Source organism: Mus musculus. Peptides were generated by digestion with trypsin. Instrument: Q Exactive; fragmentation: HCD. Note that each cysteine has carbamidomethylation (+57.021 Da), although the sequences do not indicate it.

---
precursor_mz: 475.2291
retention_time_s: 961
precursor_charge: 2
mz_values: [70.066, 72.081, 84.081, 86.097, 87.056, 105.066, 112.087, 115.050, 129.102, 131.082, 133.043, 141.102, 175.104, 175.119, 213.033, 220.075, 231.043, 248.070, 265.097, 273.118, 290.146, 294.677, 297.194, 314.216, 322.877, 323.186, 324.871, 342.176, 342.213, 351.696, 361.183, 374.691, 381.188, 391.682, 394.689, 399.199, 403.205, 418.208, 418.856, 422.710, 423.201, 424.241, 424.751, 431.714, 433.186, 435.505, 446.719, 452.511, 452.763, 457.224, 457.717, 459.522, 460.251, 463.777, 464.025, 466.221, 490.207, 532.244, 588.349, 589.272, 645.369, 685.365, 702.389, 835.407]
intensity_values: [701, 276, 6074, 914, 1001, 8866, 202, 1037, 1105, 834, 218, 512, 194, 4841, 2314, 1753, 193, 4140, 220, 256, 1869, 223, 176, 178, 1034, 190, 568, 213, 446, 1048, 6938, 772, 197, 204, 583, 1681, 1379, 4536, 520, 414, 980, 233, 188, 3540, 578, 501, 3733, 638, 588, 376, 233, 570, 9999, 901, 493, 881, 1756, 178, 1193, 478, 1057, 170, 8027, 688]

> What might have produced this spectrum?
SCK[GG]VADR, near certain, 99%

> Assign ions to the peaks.
72.08 (imm(V)); 112.09 (imm(R-NH3)); 133.04 (imm(C(cam))); 175.12 (y1); 220.08 (a2); 248.07 (b2); 273.12 (y2-NH3); 290.15 (y2); 314.22 (int(K[GG]V-CO)); 342.21 (int(K[GG]V)); 351.70 (y5++); 361.18 (y3); 422.71 (y6-H2O++); 423.20 (y6-NH3++); 431.71 (y6++); 460.25 (y4); 466.22 (prec-H2O++); 490.21 (b3); 589.27 (b4); 685.37 (y5-NH3); 702.39 (y5)

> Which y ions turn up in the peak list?
y1, y2, y3, y4, y5 and y6.

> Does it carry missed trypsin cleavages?
Zero.

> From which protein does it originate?
SOSS complex subunit B2 (Nabp1, Q8BGW5), residues 44 to 50.

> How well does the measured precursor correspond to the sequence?
theoretical_mz=475.2296; error=-1.1 ppm.